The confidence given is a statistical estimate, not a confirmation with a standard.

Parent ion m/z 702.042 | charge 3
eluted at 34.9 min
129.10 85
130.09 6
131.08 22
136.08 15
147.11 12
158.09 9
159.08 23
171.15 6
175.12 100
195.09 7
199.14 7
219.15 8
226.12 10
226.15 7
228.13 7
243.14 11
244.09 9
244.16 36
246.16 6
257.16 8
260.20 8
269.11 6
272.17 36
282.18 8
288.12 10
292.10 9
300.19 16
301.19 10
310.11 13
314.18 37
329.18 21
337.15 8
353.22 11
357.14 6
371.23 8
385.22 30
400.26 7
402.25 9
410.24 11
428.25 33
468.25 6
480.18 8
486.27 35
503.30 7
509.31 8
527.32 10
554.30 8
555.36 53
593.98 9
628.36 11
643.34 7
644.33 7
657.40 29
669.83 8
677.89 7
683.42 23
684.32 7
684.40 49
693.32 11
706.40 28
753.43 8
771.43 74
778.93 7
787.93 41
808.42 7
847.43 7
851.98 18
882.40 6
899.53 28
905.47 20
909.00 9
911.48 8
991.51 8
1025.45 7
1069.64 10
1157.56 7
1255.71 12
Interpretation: SAENKYGVGEGLKSEPIVAR
Conf.: 0.99
Modifications: none | Bond coverage: 14 of 19 | Protein's organism: Homo sapiens | Neutral mass: 2103.104 Da
Peaks accounted for: 175.12 y1+, 246.16 y2+, 555.36 y5+, 684.40 y6+, 771.43 y7+, 899.53 y8+, 1069.64 y10+, 628.36 y12++, 677.89 y13++, 706.40 y14++, 787.93 y15++, 851.98 y16++, 909.00 y17++, 159.08 b2+, 288.12 b3+, 693.32 b6+, 158.09 y1-NH3+, 753.43 y7-H2O+, 778.93 y15-H2O++, 131.08 a2+, 243.14 internal NK, 244.09 internal EN, 428.25 internal EGLK, 136.08 Imm-Y

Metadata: Sample: Homo sapiens. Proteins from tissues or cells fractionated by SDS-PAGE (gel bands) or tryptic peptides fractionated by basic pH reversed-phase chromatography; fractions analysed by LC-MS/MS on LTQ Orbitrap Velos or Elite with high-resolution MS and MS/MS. The sample: clinical group: histologically normal; time: fetal; material: heart; extract: basic reversed-phase peptide fractionation; method: basic reversed-phase fractionation, LTQ Orbitrap Elite; fraction: 23. Dissociation method: HCD.